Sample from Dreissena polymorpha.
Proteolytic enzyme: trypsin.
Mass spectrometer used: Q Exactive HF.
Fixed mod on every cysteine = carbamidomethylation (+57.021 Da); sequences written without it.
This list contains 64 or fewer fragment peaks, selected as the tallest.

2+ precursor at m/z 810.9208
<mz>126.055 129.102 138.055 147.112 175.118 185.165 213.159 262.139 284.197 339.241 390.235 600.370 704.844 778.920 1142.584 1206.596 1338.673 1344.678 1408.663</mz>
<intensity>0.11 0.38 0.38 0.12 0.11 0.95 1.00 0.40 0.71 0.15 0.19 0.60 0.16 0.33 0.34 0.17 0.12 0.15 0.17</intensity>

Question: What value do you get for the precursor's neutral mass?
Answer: Neutral mass = 2 × (m/z − 1.00728) = 1619.827 Da.

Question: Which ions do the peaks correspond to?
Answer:
147.11: y1
262.14: y2
390.24: y3
600.37: y5
1206.60: y10
1408.66: y12
704.84: y12++
213.16: b2
284.20: b3
129.10: y1-H2O
1344.68: y12-CH4SO
185.17: a2
778.92: precursor-CH4SO++
339.24: int KPI

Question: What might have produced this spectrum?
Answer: VLAMDESM(+15.99)KPIKDK [98%]

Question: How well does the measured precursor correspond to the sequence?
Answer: The calculated m/z equals 810.9204; accordingly, the error equals +0.5 ppm.

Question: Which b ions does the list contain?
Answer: b2 and b3.